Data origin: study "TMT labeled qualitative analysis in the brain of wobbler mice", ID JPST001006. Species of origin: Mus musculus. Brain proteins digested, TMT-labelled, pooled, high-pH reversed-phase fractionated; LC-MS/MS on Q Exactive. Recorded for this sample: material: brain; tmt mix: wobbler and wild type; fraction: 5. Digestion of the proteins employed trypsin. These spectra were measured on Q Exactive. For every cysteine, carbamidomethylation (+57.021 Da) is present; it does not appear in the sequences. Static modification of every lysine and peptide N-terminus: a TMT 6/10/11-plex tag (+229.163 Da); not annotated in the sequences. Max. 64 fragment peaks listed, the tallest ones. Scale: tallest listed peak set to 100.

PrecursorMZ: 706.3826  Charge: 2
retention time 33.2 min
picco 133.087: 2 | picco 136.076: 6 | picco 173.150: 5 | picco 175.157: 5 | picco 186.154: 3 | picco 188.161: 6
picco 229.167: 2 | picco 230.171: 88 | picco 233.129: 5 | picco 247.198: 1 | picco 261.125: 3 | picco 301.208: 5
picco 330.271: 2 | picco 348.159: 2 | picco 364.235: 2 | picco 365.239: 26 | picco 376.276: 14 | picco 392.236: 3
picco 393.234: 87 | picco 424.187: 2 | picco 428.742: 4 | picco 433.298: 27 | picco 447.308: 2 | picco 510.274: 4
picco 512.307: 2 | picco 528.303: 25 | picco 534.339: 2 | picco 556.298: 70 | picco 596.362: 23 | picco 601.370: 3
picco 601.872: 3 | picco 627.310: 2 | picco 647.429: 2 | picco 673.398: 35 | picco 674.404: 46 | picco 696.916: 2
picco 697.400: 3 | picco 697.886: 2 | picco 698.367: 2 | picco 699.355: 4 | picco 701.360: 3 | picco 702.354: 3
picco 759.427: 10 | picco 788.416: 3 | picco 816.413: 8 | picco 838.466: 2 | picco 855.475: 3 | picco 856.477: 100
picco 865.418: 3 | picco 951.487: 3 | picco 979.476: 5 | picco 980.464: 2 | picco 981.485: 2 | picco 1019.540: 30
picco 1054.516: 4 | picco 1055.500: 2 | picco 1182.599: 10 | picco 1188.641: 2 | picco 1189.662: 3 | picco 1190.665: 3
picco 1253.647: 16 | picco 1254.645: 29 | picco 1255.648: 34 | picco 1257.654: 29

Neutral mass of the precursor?
Neutral mass: 1410.751 Da; formula: (m/z − 1.00728) × 2.

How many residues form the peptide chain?
Its length is 7 residues.

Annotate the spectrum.
136.076 (imm(Y)), 230.171 (tag ion), 233.129 (YP-CO internal), 261.125 (YP internal), 365.239 (a1+), 376.276 (y1+), 393.234 (b1+), 424.187 (YPY internal), 428.742 (y5++), 433.298 (y2+), 510.274 (y6++), 528.303 (a2+), 556.298 (b2+), 596.362 (y3+), 759.427 (y4+), 788.416 (a4+), 816.413 (b4+), 856.477 (y5+), 951.487 (a5+), 979.476 (b5+), 1019.540 (y6+)

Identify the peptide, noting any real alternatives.
YYPYYGK (high)

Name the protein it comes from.
Sodium/potassium-transporting ATPase subunit beta-1 (Atp1b1, P14094), residues 243 to 249 (not unique: other genes encoding it, 1).